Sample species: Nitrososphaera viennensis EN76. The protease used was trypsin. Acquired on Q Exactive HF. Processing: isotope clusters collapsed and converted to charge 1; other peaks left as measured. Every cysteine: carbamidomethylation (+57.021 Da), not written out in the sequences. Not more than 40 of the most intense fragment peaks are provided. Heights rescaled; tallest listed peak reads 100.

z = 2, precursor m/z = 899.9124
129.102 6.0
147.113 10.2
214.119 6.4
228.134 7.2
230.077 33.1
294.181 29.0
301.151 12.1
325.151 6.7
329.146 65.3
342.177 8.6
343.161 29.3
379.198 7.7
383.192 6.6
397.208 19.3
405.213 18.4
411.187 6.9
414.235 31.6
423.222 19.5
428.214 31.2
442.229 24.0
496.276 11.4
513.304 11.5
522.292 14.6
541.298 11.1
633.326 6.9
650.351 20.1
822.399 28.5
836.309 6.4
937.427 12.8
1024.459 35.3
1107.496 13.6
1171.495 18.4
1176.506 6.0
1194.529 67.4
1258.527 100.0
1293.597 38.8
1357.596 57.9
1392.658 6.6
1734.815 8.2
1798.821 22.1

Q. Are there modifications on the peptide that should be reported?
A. Yes (deamidation on N3 and oxidation on M7).

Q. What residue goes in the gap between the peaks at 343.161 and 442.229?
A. Observed difference: 99.068. Matching residue: valine (V). Residue mass: 99.068.

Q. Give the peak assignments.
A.
147.113: y1
294.181: y2
423.222: y3
522.292: y4
650.351: y5
822.399: y7
937.427: y8
1024.459: y9
1171.495: y10
1258.527: y11
1357.596: y12
228.134: b2
343.161: b3
442.229: b4
541.298: b5
129.102: y1-H2O
405.213: y3-H2O
633.326: y5-NH3
1107.496: y10-CH4SO
1194.529: y11-CH4SO
1293.597: y12-CH4SO
1392.658: y13-CH4SO
325.151: b3-H2O
414.235: a4
513.304: a5
1798.821: prec
230.077: internal-NN(deam)
329.146: internal-NN(deam)V
428.214: internal-NN(deam)VV

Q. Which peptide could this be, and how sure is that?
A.
1. INN(deam)VVSM(ox)SDGDQVEFK | 85%
2. IN(deam)NVVSM(ox)SDGDQVEFK | 10%
The doubt is over which residue is modified.

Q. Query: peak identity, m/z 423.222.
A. The signal at m/z 423.222 is annotated y3: the last 3 residues (EFK), charge 1+.